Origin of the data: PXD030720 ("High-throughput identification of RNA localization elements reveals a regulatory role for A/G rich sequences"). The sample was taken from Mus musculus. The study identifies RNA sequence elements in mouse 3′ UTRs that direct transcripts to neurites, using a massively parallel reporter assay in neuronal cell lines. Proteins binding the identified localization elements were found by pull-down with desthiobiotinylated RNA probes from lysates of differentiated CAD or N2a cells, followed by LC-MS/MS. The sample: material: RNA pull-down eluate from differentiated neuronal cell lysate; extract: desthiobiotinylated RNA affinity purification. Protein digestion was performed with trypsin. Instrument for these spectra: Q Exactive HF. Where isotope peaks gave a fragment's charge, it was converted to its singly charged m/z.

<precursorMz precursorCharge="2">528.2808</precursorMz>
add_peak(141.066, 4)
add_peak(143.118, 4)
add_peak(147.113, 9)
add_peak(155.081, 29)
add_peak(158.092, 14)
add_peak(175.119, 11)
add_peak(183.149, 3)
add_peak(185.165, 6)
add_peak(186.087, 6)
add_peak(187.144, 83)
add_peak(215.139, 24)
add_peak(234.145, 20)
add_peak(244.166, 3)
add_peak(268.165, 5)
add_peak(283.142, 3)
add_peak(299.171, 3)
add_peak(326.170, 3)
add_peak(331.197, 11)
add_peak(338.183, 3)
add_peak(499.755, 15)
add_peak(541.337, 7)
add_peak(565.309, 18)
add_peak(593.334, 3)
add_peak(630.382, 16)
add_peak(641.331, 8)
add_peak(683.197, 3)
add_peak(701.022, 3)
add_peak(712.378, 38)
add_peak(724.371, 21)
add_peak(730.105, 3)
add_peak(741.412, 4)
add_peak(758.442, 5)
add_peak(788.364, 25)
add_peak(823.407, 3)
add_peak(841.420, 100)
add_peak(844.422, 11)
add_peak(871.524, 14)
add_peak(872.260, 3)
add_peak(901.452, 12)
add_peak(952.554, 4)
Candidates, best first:
#1 TLEFQVYR | 99%
Formula: C49H74N12O14
Monoisotopic mass: 1054.5447 Da
Precursor mass error: +2.2 ppm
Intensity explained: 53%
Protein match: Transmembrane protein 131 (Tmem131, O70472)
Location: 895-902
Organism: Mus musculus
Observed mass: 1054.547 Da
Peak annotations: 158.09 = y1-17 | 175.12 = y1 | 187.14 = a2 | 215.14 = b2 | 326.17 = b3-18 | 338.18 = y2 | 565.31 = y4 | 712.38 = y5 | 823.41 = y6-18 | 841.42 = y6